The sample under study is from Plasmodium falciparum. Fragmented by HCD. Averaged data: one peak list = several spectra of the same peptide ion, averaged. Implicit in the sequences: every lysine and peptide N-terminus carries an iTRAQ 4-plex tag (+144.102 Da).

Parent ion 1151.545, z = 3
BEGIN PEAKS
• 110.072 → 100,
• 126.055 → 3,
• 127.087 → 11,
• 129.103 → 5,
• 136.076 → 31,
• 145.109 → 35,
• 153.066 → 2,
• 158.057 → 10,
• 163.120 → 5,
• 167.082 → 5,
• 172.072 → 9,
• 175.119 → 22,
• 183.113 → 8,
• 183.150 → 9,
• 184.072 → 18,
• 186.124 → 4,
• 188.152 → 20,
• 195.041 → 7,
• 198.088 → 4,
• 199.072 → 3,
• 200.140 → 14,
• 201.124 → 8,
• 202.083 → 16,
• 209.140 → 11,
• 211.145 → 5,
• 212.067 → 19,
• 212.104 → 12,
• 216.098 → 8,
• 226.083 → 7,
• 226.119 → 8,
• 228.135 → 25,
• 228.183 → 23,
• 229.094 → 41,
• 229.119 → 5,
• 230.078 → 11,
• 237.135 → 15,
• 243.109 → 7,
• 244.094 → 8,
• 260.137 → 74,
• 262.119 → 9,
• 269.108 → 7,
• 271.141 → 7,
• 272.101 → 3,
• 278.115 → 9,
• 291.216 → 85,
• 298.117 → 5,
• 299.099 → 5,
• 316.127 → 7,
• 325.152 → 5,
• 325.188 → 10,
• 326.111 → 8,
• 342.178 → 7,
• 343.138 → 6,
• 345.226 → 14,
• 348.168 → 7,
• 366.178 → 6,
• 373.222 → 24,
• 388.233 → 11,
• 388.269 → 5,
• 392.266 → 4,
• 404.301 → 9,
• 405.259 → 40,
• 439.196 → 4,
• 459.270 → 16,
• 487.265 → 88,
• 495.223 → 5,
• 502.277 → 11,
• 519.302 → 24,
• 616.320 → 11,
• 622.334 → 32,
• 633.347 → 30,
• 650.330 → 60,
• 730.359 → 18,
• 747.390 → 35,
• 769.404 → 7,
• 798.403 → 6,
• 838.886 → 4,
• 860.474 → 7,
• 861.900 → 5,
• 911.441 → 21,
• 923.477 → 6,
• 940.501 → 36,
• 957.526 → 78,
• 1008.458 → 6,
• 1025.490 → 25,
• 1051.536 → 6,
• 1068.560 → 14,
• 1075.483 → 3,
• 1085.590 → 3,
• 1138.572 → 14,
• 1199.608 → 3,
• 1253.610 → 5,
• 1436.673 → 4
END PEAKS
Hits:
- DINYFNNINSNMHVEESAMQPLNNNNK (prob. 0.99)
Formula: C140[13C]6H226N42[15N]2O49S2; Calculated mass: 3451.6129 Da; Share of listed intensity explained: 80%; Bonds covered: 15 of 26; Residues whose order the peaks leave open: F5-N6, N9-M19
Identified fragments:
110.072 H immonium
136.076 Y immonium
145.109 tag ion
183.150 int(PL-CO)
184.072 int(NS-H2O)
200.140 int(IN-CO)
201.124 int(VE-CO)
202.083 int(NS)
209.140 int(HV-CO)
211.145 int(PL)
226.119 int(QP)
228.135 int(IN)
229.094 int(NN)
229.119 int(VE)
237.135 int(HV)
260.137 b1+
262.119 int(FN)
269.108 int(MH)
278.115 int(NY)
291.216 y1+
298.117 int(NSN-H2O)
316.127 int(NSN)
325.188 int(PLN)
342.178 int(NNI)
343.138 int(NNN)
345.226 a2+
348.168 int(HVE-H2O)
366.178 int(HVE)
373.222 b2+
388.233 y2-NH3+
405.259 y2+
459.270 a3+
487.265 b3+
495.223 int(HVEE)
502.277 y3-NH3+
519.302 y3+
616.320 y4-NH3+
622.334 a4+
633.347 y4+
650.330 b4+
730.359 y5-NH3+
747.390 y5+
860.474 y6+
911.441 b6+
940.501 y7-NH3+
957.526 y7+
1008.458 b7-NH3+
1025.490 b7+
1068.560 y8-NH3+
1085.590 y8+
1138.572 b8+
1199.608 y9-NH3+
1436.673 b11-NH3+